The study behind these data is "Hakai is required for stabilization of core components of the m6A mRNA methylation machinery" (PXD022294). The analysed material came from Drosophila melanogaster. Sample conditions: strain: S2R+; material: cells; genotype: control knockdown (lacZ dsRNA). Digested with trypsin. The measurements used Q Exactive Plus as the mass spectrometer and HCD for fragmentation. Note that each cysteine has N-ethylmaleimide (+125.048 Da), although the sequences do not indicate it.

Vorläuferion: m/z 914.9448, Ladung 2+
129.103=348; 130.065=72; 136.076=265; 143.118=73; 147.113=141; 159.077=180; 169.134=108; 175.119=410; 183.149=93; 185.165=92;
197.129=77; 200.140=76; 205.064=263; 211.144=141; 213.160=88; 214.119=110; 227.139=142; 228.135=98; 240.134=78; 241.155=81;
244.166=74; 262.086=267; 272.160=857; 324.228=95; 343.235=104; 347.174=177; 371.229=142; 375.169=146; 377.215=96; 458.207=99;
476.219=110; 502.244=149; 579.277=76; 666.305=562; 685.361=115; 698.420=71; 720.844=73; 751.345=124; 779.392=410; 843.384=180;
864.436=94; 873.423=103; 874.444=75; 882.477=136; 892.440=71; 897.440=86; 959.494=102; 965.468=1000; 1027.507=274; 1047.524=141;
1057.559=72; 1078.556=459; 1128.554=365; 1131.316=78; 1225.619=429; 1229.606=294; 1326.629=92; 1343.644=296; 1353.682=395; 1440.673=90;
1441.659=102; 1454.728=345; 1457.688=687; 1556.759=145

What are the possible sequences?
M(+15.99)GGLTQFIWISSDTTR
Posterior probability: 99%

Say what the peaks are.
  175.119 y1
  205.064 b2
  228.135 int GGL
  262.086 b3
  347.174 a4
  375.169 b4
  377.215 y3
  458.207 b5-H2O
  476.219 b5
  579.277 y5
  666.305 y6
  751.345 b7
  779.392 y7
  864.436 b8
  965.468 y8
  1078.556 y9
  1225.619 y10
  1353.682 y11
  1454.728 y12
Another precursor seems to contribute: SALVNNTTLACICVR, 2+, precursor 914.46. Ions: b2 159.077, b3 272.160, b4 371.229, y3 502.244, y5 843.384, y7 1027.507, y8 1128.554, y9 1229.606, y10 1343.644, y11 1457.688, y12 1556.759